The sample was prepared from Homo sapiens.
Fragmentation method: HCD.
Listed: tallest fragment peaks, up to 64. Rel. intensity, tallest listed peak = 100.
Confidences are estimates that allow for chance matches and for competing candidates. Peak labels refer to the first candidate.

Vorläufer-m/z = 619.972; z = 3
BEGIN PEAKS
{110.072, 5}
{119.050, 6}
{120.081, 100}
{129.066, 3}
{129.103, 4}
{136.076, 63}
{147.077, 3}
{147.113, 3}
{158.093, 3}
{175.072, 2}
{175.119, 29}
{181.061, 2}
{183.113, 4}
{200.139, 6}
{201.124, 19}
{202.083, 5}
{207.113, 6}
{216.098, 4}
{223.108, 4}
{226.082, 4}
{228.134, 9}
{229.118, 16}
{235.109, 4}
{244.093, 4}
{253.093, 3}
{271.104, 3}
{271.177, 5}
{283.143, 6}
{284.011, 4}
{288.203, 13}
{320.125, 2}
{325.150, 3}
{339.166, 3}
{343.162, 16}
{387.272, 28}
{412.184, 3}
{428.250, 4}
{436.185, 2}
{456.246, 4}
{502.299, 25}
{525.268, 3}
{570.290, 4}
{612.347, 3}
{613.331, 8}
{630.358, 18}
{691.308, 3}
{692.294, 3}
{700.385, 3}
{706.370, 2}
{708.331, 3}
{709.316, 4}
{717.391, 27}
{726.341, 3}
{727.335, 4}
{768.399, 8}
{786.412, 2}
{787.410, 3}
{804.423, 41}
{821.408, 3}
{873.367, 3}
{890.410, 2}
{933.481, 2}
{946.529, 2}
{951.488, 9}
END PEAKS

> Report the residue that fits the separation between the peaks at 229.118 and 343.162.
The distance between the peaks is 114.044, which fits the residue mass of asparagine (N), 114.043.

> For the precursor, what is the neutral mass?
The calculation (m/z − 1.00728) × 3 returns 1856.894 Da.

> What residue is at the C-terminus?
Arginine (R).

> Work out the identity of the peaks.
y1 +R (175.119) | y2 +L (288.203) | y3 +V (387.272) | y4 +D (502.299) | y5 +Q (630.358) | y6 +S (717.391) | y7 +S (804.423) | y8 +F (951.488) | b2 +VE (229.118) | b3 +N (343.162) | b4 +L (456.246) | b5 +N (570.290) | y1-NH3 (158.093) | y2-NH3 (271.177) | y5-H2O (612.347) | y5-NH3 (613.331) | y7-H2O (786.412) | y8-H2O (933.481) | b3-H2O (325.150) | b7-H2O (726.341) | a2 (201.124) | a4 (428.250) | internal-SS-CO (147.077) | internal-SS (175.072) | internal-NL-CO (200.139) | internal-NS (202.083) | internal-FS-CO (207.113) | internal-SQ (216.098) | internal-EN-H2O (226.082) | internal-NL (228.134) | internal-FS (235.109) | internal-EN (244.093) | Imm-F (120.081) | Imm-Y (136.076)

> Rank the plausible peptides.
VENLNSSYFSSQDVLR, probability 0.99

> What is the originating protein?
Zinc finger and BTB domain-containing protein 18 (ZBTB18, Q99592), residues 251 to 266.

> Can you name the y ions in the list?
y1, y2, y3, y4, y5, y6, y7 and y8.

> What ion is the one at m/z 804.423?
m/z 804.423 is assigned as y7, that is, the last 7 residues (SSQDVLR), charge 1+.